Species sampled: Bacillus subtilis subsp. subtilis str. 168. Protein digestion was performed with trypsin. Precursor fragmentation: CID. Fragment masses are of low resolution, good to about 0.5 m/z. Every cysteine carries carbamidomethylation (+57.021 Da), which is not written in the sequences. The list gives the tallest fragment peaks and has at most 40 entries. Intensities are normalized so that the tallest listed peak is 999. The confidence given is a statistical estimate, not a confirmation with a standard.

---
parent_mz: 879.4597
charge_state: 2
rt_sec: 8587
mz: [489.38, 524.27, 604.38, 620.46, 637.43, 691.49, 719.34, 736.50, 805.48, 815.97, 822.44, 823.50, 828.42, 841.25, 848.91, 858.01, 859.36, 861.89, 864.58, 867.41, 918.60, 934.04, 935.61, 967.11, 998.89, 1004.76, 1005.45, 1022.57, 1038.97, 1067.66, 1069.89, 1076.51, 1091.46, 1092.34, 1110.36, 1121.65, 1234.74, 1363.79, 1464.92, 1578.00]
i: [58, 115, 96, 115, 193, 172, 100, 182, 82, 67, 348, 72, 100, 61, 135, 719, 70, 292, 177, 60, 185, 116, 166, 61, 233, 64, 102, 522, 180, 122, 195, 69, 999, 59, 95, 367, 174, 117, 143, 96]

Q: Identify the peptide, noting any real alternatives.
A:
- [+43.0058]-HLTEIVSLMSDQLTK, 0.85
- something else, 0.15

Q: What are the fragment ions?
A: 489.38: y4, 524.27: b4, 604.38: y5, 637.43: b5, 691.49: y6, 736.50: b6, 805.48: b7-H2O or y7-NH3, 822.44: y7, 823.50: b7, 918.60: b8-H2O, 935.61: y8, 1004.76: y9-H2O, 1022.57: y9, 1067.66: b9, 1121.65: y10, 1234.74: y11, 1363.79: y12, 1464.92: y13, 1578.00: y14